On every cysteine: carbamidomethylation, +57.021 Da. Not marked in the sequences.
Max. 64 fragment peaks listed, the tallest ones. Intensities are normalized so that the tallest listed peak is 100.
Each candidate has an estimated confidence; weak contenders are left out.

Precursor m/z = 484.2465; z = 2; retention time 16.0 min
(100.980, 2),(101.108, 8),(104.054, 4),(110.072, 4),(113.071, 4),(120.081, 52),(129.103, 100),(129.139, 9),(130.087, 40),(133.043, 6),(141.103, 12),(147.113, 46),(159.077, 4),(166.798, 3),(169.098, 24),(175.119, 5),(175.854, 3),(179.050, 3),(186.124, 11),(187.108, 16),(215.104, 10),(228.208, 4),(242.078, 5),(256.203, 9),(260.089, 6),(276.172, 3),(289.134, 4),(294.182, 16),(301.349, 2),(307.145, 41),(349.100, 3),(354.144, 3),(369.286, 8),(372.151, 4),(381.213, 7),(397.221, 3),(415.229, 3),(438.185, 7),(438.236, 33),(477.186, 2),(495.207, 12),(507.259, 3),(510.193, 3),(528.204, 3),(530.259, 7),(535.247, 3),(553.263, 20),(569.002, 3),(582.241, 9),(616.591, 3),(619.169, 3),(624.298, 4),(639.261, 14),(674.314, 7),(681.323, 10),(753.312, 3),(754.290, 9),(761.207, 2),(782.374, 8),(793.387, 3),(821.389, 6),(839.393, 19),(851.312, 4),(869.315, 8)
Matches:
1. KGTGAN[Deamidated]GSFK, 99%
Modifications: deamidation on N6; Formula: C41H66N12O15; Precursor mass error: +1.4 ppm; Bonds covered: 9 of 9; Neutral mass: 966.478 Da; Order taken from the database: none
Fragment assignments:
147.113 → y1
294.182 → y2
381.213 → y3
438.236 → y4
553.263 → y5
624.298 → y6
681.323 → y7
782.374 → y8
839.393 → y9
186.124 → b2
415.229 → b5
530.259 → b6
674.314 → b8
821.389 → b9
129.103 → y1-H2O
130.087 → y1-NH3
276.172 → y2-H2O
169.098 → b2-NH3
397.221 → b5-H2O
101.108 → a1
793.387 → a9
159.077 → internal-GT
242.078 → internal-N[Deamidated]GS-H2O
260.089 → internal-N[Deamidated]GS
120.081 → F immonium

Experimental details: The sample was prepared from Homo sapiens. Recorded for this sample: clinical group: histologically normal; time: adult; material: monocytes; extract: basic reversed-phase peptide fractionation; method: basic reversed-phase fractionation, LTQ Orbitrap Velos; fraction: 03. The experiment used HCD for fragmentation.